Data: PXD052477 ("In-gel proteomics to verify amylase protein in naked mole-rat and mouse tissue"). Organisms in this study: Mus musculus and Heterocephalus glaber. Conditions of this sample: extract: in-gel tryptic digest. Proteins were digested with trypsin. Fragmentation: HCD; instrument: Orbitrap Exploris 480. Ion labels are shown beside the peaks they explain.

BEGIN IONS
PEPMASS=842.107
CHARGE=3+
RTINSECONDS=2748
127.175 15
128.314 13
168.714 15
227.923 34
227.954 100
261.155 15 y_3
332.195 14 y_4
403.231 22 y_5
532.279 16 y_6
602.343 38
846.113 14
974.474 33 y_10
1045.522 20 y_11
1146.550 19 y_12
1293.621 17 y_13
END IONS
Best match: TAQSHPKLPGTIFTAAEEIEAAGGK
Chance of being right: 90%
Molecular formula: C111H178N30O37; Share of listed intensity explained: 41%; Bonds covered: 8 of 24; Source protein: Hydroxysteroid dehydrogenase-like protein 2 (Hsdl2, G5BWR7); Protein positions: 43-67; Taxon: Heterocephalus glaber